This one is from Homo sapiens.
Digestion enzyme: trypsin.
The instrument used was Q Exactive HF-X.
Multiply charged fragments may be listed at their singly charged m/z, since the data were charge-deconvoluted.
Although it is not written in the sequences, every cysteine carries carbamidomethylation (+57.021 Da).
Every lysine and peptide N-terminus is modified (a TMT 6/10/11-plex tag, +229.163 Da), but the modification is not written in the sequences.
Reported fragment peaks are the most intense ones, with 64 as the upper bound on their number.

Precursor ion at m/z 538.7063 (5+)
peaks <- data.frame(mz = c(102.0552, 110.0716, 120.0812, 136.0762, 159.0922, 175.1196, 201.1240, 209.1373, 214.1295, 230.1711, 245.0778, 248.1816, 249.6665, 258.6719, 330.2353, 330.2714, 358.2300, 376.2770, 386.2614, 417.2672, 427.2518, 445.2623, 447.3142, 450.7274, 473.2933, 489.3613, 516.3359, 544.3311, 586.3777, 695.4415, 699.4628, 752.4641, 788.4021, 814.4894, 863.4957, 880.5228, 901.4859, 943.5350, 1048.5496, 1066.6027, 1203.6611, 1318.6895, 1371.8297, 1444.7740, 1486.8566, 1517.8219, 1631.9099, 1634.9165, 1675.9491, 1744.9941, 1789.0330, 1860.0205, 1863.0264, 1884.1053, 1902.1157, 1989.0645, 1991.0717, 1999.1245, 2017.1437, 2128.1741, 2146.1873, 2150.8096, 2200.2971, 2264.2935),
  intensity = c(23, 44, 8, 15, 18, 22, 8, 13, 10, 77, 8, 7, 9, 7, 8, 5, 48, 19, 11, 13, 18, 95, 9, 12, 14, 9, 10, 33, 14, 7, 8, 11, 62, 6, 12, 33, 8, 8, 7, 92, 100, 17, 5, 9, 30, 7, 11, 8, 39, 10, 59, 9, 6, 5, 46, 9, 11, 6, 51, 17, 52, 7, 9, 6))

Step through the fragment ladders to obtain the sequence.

The precursor, m/z 538.7063 with charge state 5+, has neutral mass 2688.495 Da.

y series, C-terminal residue first, counted from water plus a proton (19.018):
y1 175.1196: +156.1018 = R
y(n) 752.4641: +577.3445 = residues left unassigned
y(n) 880.5228: +128.0587 = Q
y(n) 1066.6027: +186.0799 = W
y(n) 1203.6611: +137.0584 = H
y(n) 1318.6895: +115.0284 = D
y(n) 1675.9491: +357.2596 = K(+229.16)
y(n) 1789.0330: +113.0839 = L/I
y(n) 1902.1157: +113.0827 = L/I
y(n) 2017.1437: +115.0280 = D
y(n) 2146.1873: +129.0436 = E
From the final y ion to the whole peptide (MH+): 543.32 = possibly Q + W, after taking off the terminal +229.16

Take a proton (1.007) as the start and read the b series from the N-terminus:
b1 358.2300: +357.2227 = Q with the terminal +229.16
b2 445.2623: +87.0323 = S
b3 544.3311: +99.0688 = V
b5 788.4021: +244.0710 = possibly D + E, or M(+15.99) + P
b6 901.4859: +113.0838 = L/I
b8 1371.8297: +470.3438 = possibly K(+229.16) + L/I
b9 1486.8566: +115.0269 = D

Partial sequence: QSVEDLLKDHWQ{577.3445}R. I and L are not distinguished.

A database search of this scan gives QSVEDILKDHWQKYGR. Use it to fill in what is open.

Gap 577.3445 -> K(+229.16)YG (577.343)
Total: 2688.496 Da calculated, 2688.495 Da from the precursor.

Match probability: 99%
Labelled peaks: immonium E (102.06) | immonium H (110.07) | immonium Y (136.08) | immonium W (159.09) | y1 (175.12) | y2-H2O (214.13) | intact tag (230.17) | ED internal (245.08) | a1 (330.24) | b1 (358.23) | a2 (417.27) | b2-H2O (427.25) | b2 (445.26) | KD internal (473.29) | a3 (516.34) | b3 (544.33) | LKD internal (586.38) | DILK internal (699.46) | y4 (752.46) | b5 (788.40) | y5-NH3 (863.50) | y5 (880.52) | b6 (901.49) | y6 (1066.60) | y7 (1203.66) | y8 (1318.69) | b8 (1371.83) | b9 (1486.86) | y9 (1675.95) | y10 (1789.03) | y11-H2O (1884.11) | y11 (1902.12) | y12-H2O (1999.12) | y12 (2017.14) | y13-H2O (2128.17) | y13 (2146.19)